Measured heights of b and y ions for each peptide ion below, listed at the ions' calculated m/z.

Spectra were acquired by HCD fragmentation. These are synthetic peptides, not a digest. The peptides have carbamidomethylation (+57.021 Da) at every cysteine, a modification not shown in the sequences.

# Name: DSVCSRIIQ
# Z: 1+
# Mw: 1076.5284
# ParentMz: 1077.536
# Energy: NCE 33
# m/z	RelativeIntensity	ion
147.08	58	y1
203.07	10	b2
260.16	34	y2
302.13	54	b3
373.24	12	y3
462.17	130	b4
529.35	38	y4
549.20	36	b5
616.38	79	y5
705.30	312	b6
818.38	124	b7
875.48	30	y7
931.47	288	b8
962.51	1000	y8

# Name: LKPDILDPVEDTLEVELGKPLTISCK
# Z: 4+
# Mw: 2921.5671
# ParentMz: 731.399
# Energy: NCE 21
# m/z	RelativeIntensity	ion
242.19	180	b2
398.23	89	b7^2
409.73	75	y7^2
446.76	294	b8^2
496.29	67	b9^2
502.28	75	y9^2
558.83	48	y10^2
560.82	191	b10^2
567.35	73	b5
608.31	44	y5
618.33	65	b11^2
623.35	83	y11^2
644.67	67	y17^3
668.85	138	b12^2
672.88	203	y12^2
680.43	53	b6
710.05	706	y19^3
737.40	483	y13^2
748.39	92	y20^3
789.92	65	b14^2
793.94	271	y14^2
795.46	363	b7
818.44	67	y7
844.47	160	y15^2
892.51	83	b8
894.47	301	y24^3
901.98	443	y16^2
966.50	1000	y17^2
991.58	162	b9
1016.04	127	y18^2
1053.07	87	b19^2
1064.56	181	y19^2
1122.08	88	y20^2

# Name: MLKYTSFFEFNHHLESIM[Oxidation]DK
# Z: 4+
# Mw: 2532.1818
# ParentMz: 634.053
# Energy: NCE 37
# m/z	RelativeIntensity	ion
147.11	833	y1
245.13	410	b2
262.14	1000	y2
330.16	119	y8^3
373.23	131	b3
409.18	929	y3
462.89	58	y11^3
494.74	292	y8^2
522.26	231	y4
563.27	402	y9^2
574.28	62	b9^2
609.29	763	y5
620.29	222	y10^2
637.34	128	b5
671.32	67	b16^3
693.83	330	y11^2
724.37	442	b6
738.33	426	y6
758.35	373	y12^2
796.37	78	b19^3
831.88	299	y13^2
851.42	380	y7
871.44	387	b7
905.42	106	y14^2
988.48	518	y8
1125.54	81	y9

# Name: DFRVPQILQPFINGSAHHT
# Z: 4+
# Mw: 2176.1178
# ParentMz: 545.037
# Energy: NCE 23
# m/z	RelativeIntensity	ion
120.07	38	y1
257.12	13	y2
259.64	5	b4^2
263.10	11	b2
305.14	5	y6^2
308.17	26	b5^2
360.85	56	y10^3
362.16	17	y7^2
372.20	205	b6^2
394.18	8	y3
403.53	17	y11^3
418.70	13	y8^2
419.20	14	b3
428.74	239	b7^2
441.23	54	y12^3
465.22	8	y4
478.92	11	y13^3
485.28	238	b8^2
492.24	15	y9^2
518.27	58	b4
540.76	1000	y10^2
549.31	175	b9^2
552.25	9	y5
553.96	36	y15^3
597.84	14	b10^2
604.79	240	y11^2
609.27	30	y6
639.01	34	y17^3
661.34	224	y12^2
671.37	17	b11^2
717.88	101	y13^2
723.32	47	y7
743.38	182	b6
836.40	26	y8
856.47	200	b7
969.55	43	b8
983.47	5	y9
1080.52	35	y10
1097.61	22	b9

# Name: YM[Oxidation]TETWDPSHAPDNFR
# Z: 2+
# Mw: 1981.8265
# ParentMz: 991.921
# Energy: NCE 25
# m/z	RelativeIntensity	ion
175.12	53	y1
311.11	98	b2
412.15	38	b3
436.23	182	y3
520.75	23	y9^2
541.20	96	b4
642.24	52	b5
648.31	463	y5
671.30	15	y11^2
719.35	228	y6
721.83	45	y12^2
786.35	33	y13^2
836.87	220	y14^2
856.41	88	y7
910.39	44	y15^2
943.35	251	b7
943.44	21	y8
1040.49	1000	y9
1155.52	217	y10
1264.49	120	b10
1335.53	210	b11
1341.60	122	y11
1442.64	75	y12
1547.61	63	b13
1571.69	31	y13
1672.73	36	y14
1808.72	16	b15

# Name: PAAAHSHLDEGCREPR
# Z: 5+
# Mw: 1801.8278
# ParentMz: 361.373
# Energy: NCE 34
# m/z	RelativeIntensity	ion
136.59	4	y2^2
169.10	150	b2
175.12	249	y1
224.62	19	b5^2
224.78	19	b7^3
240.13	150	b3
268.13	10	b6^2
272.17	1000	y2
279.16	17	y4^2
300.82	27	b9^3
311.17	52	b4
336.66	66	b7^2
359.18	15	y5^2
362.84	4	b11^3
387.69	189	y6^2
401.21	64	y3
423.53	36	y10^3
448.23	36	b5
450.72	19	b9^2
452.21	334	y7^2
452.54	14	y11^3
498.23	24	y12^3
509.72	226	y8^2
511.23	15	b14^3
521.91	4	y13^3
535.26	42	b6
543.75	3	b11^2
545.59	8	y14^3
566.26	133	y9^2
634.79	99	y10^2
672.32	12	b7
678.31	175	y11^2
746.84	5	y12^2
774.37	6	y6
903.41	5	y7

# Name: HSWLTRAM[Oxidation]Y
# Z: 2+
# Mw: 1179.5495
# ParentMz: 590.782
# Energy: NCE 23
# m/z	RelativeIntensity	ion
182.08	51	y1
225.10	1000	b2
329.12	30	y2
400.15	31	y3
411.18	174	b3
426.73	19	b7^2
478.74	13	y7^2
500.25	309	b8^2
522.25	33	y8^2
524.26	97	b4
556.25	57	y4
625.31	24	b5
657.30	208	y5
770.39	283	y6
781.41	26	b6
852.45	19	b7
956.47	814	y7
1043.50	647	y8

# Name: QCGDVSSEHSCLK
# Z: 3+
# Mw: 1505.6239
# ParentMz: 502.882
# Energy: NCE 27
# m/z	RelativeIntensity	ion
147.11	113	y1
260.20	9	y2
289.10	39	b2
322.66	90	y5^2
387.18	32	y6^2
420.23	18	y3
430.70	129	y7^2
474.22	608	y8^2
507.26	109	y4
523.75	404	y9^2
581.26	169	y10^2
609.77	1000	y11^2
644.32	135	y5
689.79	124	y12^2
773.36	49	y6
860.39	80	y7
947.43	120	y8

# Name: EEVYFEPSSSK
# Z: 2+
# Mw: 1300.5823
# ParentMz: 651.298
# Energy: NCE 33
# m/z	RelativeIntensity	ion
147.11	278	y1
234.14	94	y2
259.09	592	b2
321.18	55	y3
358.16	169	b3
408.21	65	y4
505.26	1000	y5
634.30	321	y6
781.37	419	y7
944.44	367	y8
1043.50	130	y9

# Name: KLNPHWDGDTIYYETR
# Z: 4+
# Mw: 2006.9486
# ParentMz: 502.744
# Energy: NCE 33
# m/z	RelativeIntensity	ion
175.12	387	y1
242.19	48	b2
276.17	616	y2
284.64	110	y4^2
295.67	19	b5^2
356.23	99	b3
366.17	115	y5^2
388.71	23	b6^2
388.85	32	b10^3
405.21	579	y3
446.23	107	b7^2
453.28	17	b4
474.74	91	b8^2
532.25	606	b9^2
568.27	1000	y4
582.78	485	b10^2
590.34	126	b5
639.32	77	b11^2
731.34	713	y5
776.42	26	b6
891.45	13	b7
1063.50	41	b9
1164.54	46	b10
1277.63	8	b11